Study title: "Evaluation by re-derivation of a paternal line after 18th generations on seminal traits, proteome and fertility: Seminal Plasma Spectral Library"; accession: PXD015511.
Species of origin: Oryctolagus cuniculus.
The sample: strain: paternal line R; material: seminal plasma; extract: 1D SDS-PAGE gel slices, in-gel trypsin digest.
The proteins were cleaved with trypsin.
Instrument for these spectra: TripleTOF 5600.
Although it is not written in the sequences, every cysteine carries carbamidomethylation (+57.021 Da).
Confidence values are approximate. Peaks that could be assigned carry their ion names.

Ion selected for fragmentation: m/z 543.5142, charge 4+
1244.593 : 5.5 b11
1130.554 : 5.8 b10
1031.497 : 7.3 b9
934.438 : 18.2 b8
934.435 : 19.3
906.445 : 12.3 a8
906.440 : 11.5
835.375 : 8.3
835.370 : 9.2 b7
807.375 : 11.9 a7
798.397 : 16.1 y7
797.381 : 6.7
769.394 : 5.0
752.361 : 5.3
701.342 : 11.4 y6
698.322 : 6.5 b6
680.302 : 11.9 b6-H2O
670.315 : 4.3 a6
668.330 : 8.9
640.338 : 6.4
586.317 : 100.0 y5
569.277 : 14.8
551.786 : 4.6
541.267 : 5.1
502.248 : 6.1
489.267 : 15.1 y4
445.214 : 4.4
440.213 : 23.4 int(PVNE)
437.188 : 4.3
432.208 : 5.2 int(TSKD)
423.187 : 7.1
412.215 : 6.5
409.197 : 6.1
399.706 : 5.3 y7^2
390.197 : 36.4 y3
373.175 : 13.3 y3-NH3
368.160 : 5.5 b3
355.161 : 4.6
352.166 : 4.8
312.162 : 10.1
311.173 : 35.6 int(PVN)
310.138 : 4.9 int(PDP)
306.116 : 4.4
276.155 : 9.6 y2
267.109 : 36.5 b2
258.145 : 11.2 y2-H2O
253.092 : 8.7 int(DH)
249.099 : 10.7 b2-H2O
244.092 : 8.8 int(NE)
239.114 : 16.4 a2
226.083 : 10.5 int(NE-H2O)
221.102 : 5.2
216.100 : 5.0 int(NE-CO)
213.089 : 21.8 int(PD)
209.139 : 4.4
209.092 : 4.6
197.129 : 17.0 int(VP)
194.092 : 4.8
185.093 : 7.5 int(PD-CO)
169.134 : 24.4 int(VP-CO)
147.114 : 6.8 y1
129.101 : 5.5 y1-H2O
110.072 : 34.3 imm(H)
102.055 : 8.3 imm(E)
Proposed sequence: HETSKDHVPVNEPDPVNEK
Conf.: 0.99
Chemical formula: C92H143N27O34; Calculated mass: 2170.0291 Da; Error: -0.6 ppm